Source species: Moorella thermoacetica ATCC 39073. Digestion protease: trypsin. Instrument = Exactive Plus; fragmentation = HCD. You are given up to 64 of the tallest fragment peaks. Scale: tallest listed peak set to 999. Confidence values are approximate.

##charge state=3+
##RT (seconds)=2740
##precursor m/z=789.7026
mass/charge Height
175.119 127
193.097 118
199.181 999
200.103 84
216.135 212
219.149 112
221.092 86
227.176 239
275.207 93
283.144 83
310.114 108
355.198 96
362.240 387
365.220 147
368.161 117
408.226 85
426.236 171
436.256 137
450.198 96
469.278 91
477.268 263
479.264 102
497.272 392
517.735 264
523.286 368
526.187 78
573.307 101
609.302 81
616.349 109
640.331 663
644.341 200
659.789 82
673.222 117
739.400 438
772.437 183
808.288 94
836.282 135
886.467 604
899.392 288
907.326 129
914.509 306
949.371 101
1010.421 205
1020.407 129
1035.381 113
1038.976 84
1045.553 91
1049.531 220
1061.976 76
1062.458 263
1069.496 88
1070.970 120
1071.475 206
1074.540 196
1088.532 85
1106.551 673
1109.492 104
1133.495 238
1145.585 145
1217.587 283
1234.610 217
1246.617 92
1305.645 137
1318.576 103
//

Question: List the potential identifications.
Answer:
1. IIGDHTDM[Oxidation]YAQGYFVYDSKK: 0.99

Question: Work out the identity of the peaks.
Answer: 193.097 is internal GY-CO, 199.181 is a2, 200.103 is internal AQ, 216.135 is internal SK, 221.092 is internal GY, 227.176 is b2, 275.207 is y2, 310.114 is internal GDH, 362.240 is y3, 368.161 is internal GYF, 450.198 is b8(2+), 477.268 is y4, 609.302 is y10-NH3(2+), 640.331 is y5, 659.789 is b12(2+), 739.400 is y6, 886.467 is y7, 899.392 is b8, 1038.976 is y18-CH4SO(2+), 1049.531 is y8, 1062.458 is b9, 1069.496 is b10-CH4SO, 1070.970 is y18(2+), 1071.475 is y18(2+) isotope, 1088.532 is y9-H2O, 1106.551 is y9, 1133.495 is b10, 1217.587 is y10-NH3, 1234.610 is y10, 1305.645 is y11, 1318.576 is b12

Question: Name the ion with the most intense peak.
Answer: m/z 199.181, ion a2, the first 2 residues (II), charge 1+, minus CO.

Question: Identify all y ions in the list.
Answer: y2, y3, y4, y5, y6, y7, y8, y9, y10, y11 and y18.